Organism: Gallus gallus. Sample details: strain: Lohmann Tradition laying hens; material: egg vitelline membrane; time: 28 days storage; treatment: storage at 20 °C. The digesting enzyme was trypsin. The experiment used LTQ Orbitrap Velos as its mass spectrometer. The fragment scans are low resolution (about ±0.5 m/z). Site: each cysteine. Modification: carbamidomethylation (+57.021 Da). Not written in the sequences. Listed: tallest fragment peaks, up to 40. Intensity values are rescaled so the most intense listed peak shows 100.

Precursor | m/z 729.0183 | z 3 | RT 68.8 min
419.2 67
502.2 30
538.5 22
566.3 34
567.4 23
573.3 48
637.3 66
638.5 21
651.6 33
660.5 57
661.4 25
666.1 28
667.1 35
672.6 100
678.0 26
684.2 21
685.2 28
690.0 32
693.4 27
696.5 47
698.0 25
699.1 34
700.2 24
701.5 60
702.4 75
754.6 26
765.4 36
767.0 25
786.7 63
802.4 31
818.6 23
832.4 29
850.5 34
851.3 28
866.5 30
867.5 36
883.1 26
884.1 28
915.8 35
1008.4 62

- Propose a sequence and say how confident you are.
  GLWEKAFKDEDTQAM[+15.9949]PFR (0.99)

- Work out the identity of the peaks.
  419.2 (y3), 566.3 (y4), 637.3 (y5), 765.4 (y6), 866.5 (y7), 786.7 (y13(2+)), 850.5 (y14(2+)), 1008.4 (y16(2+)), 672.6 (y16(3+)), 685.2 (b6), 832.4 (b7), 538.5 (b9(2+)), 660.5 (b11(2+)), 884.1 (b15(2+)), 638.5 (y5 iso1)

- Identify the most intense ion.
  What appears at m/z 672.6 is y16(3+), namely the last 16 residues (WEKAFKDEDTQAMPFR), charge 3+.

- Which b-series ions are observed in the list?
  b6, b7, b9, b11 and b15.

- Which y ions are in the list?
  y3, y4, y5, y6, y7, y13, y14 and y16.

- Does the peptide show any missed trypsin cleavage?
  Missed after K5 and K8; count 2.